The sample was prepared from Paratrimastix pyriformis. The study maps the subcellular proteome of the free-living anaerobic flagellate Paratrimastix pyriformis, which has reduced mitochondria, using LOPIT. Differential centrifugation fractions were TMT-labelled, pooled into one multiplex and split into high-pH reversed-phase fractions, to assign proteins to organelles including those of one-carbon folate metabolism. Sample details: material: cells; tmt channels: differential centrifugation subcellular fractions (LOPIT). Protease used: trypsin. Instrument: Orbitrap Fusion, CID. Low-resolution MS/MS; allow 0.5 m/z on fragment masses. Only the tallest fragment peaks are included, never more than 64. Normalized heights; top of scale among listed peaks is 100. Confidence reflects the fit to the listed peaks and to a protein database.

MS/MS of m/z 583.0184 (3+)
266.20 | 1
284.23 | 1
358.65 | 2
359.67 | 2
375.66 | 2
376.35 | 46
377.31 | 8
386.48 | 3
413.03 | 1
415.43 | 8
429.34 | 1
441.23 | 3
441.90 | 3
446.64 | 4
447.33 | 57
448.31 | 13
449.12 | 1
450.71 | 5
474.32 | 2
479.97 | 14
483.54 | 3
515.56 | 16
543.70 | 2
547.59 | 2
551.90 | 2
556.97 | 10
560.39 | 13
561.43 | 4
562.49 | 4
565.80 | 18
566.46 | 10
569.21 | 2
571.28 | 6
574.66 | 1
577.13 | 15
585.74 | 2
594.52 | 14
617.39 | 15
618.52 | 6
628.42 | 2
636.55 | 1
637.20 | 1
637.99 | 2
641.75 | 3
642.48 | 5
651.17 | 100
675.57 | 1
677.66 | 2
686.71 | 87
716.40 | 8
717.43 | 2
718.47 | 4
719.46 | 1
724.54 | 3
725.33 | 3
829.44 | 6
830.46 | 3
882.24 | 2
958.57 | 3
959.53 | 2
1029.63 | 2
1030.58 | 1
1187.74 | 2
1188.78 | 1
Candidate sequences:
1. [TMT6plex]-LPEFIEATGIAK[TMT6plex] (0.99)
Modified residues: a TMT 6/10/11-plex tag on the N-terminus and a TMT 6/10/11-plex tag on K12
Calculated monoisotopic mass: 1746.0333 Da
Share of listed intensity explained: 83%
Backbone bonds with an ion: 9 of 11
Residues whose order the peaks leave open: L1-E3
Peak assignments: [(376.35, "y1"), (377.31, "y1 13C"), (447.33, "y2"), (448.31, "y2 13C"), (450.71, "y7-H2O^2"), (479.97, "b6^2"), (515.56, "b7^2"), (556.97, "b8-H2O^2"), (560.39, "y3"), (561.43, "y3 13C"), (565.80, "b8^2"), (569.21, "b3"), (577.13, "precursor-H2O^3"), (594.52, "b9^2"), (617.39, "y4"), (618.52, "y4 13C"), (651.17, "b10^2"), (686.71, "b11^2"), (716.40, "b4"), (717.43, "b4 13C"), (718.47, "y5"), (719.46, "y5 13C"), (829.44, "b5"), (830.46, "b5 13C"), (958.57, "b6"), (959.53, "b6 13C")]